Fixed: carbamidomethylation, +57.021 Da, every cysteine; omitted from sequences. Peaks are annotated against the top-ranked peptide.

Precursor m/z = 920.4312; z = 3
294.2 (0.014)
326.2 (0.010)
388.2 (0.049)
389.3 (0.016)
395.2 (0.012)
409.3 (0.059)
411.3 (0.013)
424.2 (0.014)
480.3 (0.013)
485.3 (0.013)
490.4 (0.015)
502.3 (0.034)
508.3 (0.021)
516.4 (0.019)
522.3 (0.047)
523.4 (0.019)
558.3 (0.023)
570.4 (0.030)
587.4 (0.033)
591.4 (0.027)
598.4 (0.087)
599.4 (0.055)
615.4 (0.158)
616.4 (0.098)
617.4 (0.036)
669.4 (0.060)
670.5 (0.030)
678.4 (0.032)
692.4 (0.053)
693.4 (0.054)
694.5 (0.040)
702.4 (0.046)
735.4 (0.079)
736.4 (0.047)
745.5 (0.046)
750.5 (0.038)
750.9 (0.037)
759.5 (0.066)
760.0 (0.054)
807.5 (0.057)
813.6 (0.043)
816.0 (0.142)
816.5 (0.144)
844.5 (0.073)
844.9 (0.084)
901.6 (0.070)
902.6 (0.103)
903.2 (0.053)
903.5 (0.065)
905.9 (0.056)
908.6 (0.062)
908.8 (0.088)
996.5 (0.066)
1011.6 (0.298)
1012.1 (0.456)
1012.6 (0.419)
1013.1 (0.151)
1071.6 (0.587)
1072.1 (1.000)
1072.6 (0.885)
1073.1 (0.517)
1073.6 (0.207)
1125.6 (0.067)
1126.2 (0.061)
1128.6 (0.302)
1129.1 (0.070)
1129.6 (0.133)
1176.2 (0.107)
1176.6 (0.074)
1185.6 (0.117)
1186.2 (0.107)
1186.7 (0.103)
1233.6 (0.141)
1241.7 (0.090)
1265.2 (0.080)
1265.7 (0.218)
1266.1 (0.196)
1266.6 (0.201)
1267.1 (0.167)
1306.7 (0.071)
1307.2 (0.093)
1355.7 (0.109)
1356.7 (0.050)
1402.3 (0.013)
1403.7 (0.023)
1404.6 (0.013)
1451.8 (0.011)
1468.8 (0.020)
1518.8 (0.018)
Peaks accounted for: 409.3 (y3), 522.3 (y4), 669.4 (y5), 1128.6 (y9), 1241.7 (y10), 735.4 (y12++), 996.5 (b10), 1403.7 (b13), 702.4 (b13++), 1518.8 (b14), 760.0 (b14++), 816.5 (b15++), 1176.2 (b21++), 1233.6 (b22++), 1307.2 (b23++), 523.4 (y4 isotope), 670.5 (y5 isotope), 1404.6 (b13 isotope)
Match: TSDPHSATAQFFIN(deam)LTDNEFLDFK
How sure: tentative
Alternatives: TSDPHSATAQFFINLTDN(deam)EFLDFK (doubtful); TSDPHSATAQ(deam)FFINLTDNEFLDFK (doubtful)
Too few site-determining ions to place the modification firmly.

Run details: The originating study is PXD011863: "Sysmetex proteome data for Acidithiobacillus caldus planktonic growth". Sample from Acidithiobacillus caldus. Conditions of this sample: material: planktonic cells. Proteolysis: trypsin. The data come from LTQ Orbitrap Elite. Fragment m/z values are accurate only to about 0.5.